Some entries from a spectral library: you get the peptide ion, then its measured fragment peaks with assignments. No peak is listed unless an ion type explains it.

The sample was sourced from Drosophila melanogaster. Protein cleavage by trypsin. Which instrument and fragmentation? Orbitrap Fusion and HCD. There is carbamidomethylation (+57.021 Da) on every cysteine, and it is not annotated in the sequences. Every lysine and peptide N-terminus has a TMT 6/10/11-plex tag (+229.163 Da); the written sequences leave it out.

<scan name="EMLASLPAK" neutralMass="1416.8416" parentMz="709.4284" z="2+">
<mz>141.102 169.097 183.113 201.123 217.136 230.170 245.132 254.150 272.160 316.169 331.217 359.212 369.214 376.275 447.313 462.258 490.253 526.356 544.365 575.342 603.337 646.379 657.449 674.374 700.424 733.411 743.395 744.481 761.406 815.518 846.494 856.479 874.490 928.607 971.542 1042.580 1059.638</mz>
<h>2 2 1 1 1 65 2 2 2 2 16 38 1 32 10 12 45 2 100 12 37 3 16 38 3 8 20 19 61 20 11 21 26 7 2 2 6</h>
<ion>"int(PA-CO)" "int(PA)" "int(SL-H2O)" "int(SL)" "int(ML-CO)" "whole tag" "int(ML)" "int(LAS-H2O)" "int(LAS)" "int(MLA)" "a1" "b1" "int(ASLP)" "y1" "y2" "a2" "b2" "y3-H2O" "y3" "a3" "b3" "a4" "y4" "b4" "precursor-H2O++" "a5" "b5-H2O" "y5" "b5" "y6" "a6" "b6-H2O" "b6" "y7" "b7" "b8" "y8"</ion>
</scan>
Confidence: firm

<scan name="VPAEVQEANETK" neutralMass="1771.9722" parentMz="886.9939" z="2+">
<mz>141.102 169.097 201.087 216.097 228.134 230.169 244.092 258.108 298.139 301.243 327.130 329.238 345.140 357.177 376.275 397.207 426.293 469.332 477.323 497.328 525.266 588.355 598.377 606.367 626.370 654.308 703.381 720.408 722.876 725.440 791.445 853.497 877.979 902.479 920.488 954.546 982.539 1030.536 1031.520 1048.546 1053.574 1147.612 1167.619 1276.655 1296.665 1347.690 1426.742 1427.719 1444.745</mz>
<h>3 8 2 2 2 100 4 2 18 55 4 54 2 2 15 7 2 2 14 3 4 2 3 9 13 3 2 13 2 5 16 4 2 2 14 2 5 2 5 9 3 9 2 6 2 3 4 5 38</h>
<ion>"int(PA-CO)" "int(PA)" "int(AE)" "int(NE-CO)" "int(VQ)" "whole tag" "int(NE)" "int(QE)" "int(PAE)" "a1" "int(NET-H2O)" "b1" "int(NET)" "int(EVQ)" "y1" "int(PAEV)" "b2" "a3" "y2" "b3" "int(PAEVQ)" "y3-H2O" "a4" "y3" "b4" "int(PAEVQE)" "y4-NH3" "y4" "y11++" "b5" "y5" "b6" "precursor-H2O++" "y6-H2O" "y6" "a7" "b7" "y7-H2O" "y7-NH3" "y7" "b8" "y8" "b9" "y9" "b10" "y10" "y11-H2O" "y11-NH3" "y11"</ion>
</scan>
Confidence: firm

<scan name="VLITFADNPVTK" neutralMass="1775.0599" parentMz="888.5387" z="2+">
<mz>120.081 169.133 197.128 230.169 249.122 301.243 329.238 376.275 398.167 414.327 435.186 442.322 459.312 477.323 527.413 555.406 576.390 638.445 656.454 673.444 775.528 785.511 787.487 803.522 874.560 879.532 880.020 902.513 973.550 989.585 1075.636 1103.630 1120.616 1221.662 1299.750 1334.746 1447.833</mz>
<h>48 4 5 100 4 31 65 39 4 9 3 78 11 36 7 43 5 9 34 63 5 8 31 17 7 3 3 10 12 33 5 21 13 23 5 13 8</h>
<ion>"Imm-F" "int(PV-CO)" "int(PV)" "whole tag" "int(TF)" "a1" "b1" "y1" "int(ADNP)" "a2" "int(TFAD)" "b2" "y2-H2O" "y2" "a3" "b3" "y3" "b4-H2O" "b4" "y4" "a5" "b5-H2O" "y5" "b5" "b6" "precursor-H2O++" "precursor-NH3++" "y6" "y7" "b7" "a8" "b8" "y8" "y9" "b10" "y10" "y11"</ion>
</scan>
Confidence: firm

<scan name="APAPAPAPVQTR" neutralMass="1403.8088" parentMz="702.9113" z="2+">
<mz>158.092 175.119 230.169 273.212 301.207 337.187 469.297 583.319 600.343 637.386 768.435 777.482 805.473 936.523 1007.567 1104.613</mz>
<h>12 33 100 63 79 15 40 15 12 27 34 15 21 54 14 91</h>
<ion>"y1-NH3" "y1" "whole tag" "a1" "b1" "int(PAPA)" "b3" "y5-NH3" "y5" "b5" "y7" "a7" "b7" "y9" "y10" "y11"</ion>
</scan>
Confidence: firm

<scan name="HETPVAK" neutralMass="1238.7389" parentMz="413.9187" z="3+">
<mz>110.071 230.169 339.234 367.229 376.275 447.312 496.272 546.381 597.319 643.433</mz>
<h>27 47 15 28 31 100 37 31 28 19</h>
<ion>"Imm-H" "whole tag" "a1" "b1" "y1" "y2" "b2" "y3" "b3" "y4"</ion>
</scan>
Confidence: firm